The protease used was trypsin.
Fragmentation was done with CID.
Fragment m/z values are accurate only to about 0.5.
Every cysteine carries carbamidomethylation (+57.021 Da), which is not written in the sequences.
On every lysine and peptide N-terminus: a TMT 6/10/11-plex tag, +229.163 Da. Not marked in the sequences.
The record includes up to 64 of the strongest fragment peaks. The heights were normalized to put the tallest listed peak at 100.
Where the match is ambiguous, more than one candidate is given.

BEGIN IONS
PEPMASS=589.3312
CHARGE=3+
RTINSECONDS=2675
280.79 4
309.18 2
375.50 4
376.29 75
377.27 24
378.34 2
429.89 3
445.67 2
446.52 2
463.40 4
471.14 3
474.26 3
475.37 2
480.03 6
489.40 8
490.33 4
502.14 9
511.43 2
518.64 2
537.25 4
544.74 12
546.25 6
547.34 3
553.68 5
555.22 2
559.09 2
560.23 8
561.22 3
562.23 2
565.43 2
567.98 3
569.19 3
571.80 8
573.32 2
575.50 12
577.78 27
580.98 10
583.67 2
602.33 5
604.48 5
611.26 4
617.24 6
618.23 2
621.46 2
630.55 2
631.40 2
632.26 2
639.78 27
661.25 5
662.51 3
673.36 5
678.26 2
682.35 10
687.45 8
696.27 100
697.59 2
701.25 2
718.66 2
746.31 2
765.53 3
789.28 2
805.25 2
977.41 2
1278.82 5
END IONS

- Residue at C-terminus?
  Lysine, K.

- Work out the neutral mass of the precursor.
  By the relation M = (m/z − 1.00728) × 3, M is 1764.972 Da.

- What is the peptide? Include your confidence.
  MILNSSTEDGIK [99%]

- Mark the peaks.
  {"y_1": 376.29, "y_1 iso1": 377.27, "b_2": 474.26, "y_2": 489.40, "b_8-H2O^2 or b_8-NH3^2": 544.74, "y_3": 546.25, "y_3 iso1": 547.34, "b_10^2": 639.78, "y_4": 661.25, "b_11^2": 696.27, "b_4": 701.25}

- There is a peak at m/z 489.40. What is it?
  The identity of the m/z 489.40 peak is y_2: the last 2 residues (IK), charge 1+.

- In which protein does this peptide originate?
  Type-1 angiotensin II receptor (AGTR1, P30556), residues 1 to 12.